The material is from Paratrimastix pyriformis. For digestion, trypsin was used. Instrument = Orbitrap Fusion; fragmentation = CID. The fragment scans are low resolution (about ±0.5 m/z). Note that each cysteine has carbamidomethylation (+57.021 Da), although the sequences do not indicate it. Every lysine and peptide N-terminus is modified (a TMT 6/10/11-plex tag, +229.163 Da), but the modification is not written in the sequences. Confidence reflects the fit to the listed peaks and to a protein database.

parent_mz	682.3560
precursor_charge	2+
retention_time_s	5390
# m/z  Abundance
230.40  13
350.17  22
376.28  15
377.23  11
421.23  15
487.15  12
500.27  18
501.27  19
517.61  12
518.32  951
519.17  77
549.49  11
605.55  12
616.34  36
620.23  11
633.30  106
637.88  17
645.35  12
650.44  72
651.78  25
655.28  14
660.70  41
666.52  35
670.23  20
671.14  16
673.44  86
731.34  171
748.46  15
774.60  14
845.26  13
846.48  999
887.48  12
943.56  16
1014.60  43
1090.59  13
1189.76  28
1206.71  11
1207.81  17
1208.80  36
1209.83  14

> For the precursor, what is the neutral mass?
The neutral mass is 1362.697 Da, from (m/z − 1.00728) × 2.

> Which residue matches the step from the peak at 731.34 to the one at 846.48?
A gap of 115.14 fits aspartate (D), residue mass 115.03.

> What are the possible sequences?
SGLEDDPFVR
Estimated confidence: near certain

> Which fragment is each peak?
846.48 -> b6, 518.32 -> y4, 731.34 -> b5, 633.30 -> y5, 673.44 -> precursor-H2O++, 519.17 -> y4 iso1, 1189.76 -> b9, 421.23 -> y3

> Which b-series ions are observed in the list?
b5, b6 and b9.

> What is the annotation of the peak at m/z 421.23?
At m/z 421.23: y3, corresponding to the last 3 residues (FVR), charge 1+.